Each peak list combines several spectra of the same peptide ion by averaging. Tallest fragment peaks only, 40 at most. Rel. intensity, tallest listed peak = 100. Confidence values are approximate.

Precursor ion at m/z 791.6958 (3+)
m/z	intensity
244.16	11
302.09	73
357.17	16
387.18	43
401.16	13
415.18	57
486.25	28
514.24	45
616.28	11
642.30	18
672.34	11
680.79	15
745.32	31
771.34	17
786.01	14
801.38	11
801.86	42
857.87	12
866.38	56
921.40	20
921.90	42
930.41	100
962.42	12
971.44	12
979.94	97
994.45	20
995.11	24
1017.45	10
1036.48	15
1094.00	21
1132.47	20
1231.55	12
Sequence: GEDIVQEIEEVDTDEHYQPK
Assignment confidence: high, 99%
Mods: none
Calculated mass: 2372.0656 Da
Bond coverage: 14 of 19
Residues whose order the peaks leave open: G1-E2, T13-D14, H16-Q18, P19-K20
What each peak is:
ion	m/z
y2	244.16
y5	672.34
y6	801.38
y8	1017.45
y9	1132.47
y10	1231.55
y10^2+	616.28
y11^2+	680.79
y12^2+	745.32
y13^2+	801.86
y14^2+	866.38
y15^2+	930.41
y16^2+	979.94
y17^2+	1036.48
y18^2+	1094.00
b3	302.09
b4	415.18
b5	514.24
b6	642.30
b7	771.34
y15-H2O^2+	921.40
y15-NH3^2+	921.90
a4	387.18
a5	486.25
p-NH3^3+	786.01
VQE internal	357.17

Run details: The biological source of the sample is Zea mays. MS2 fragmentation method: CID.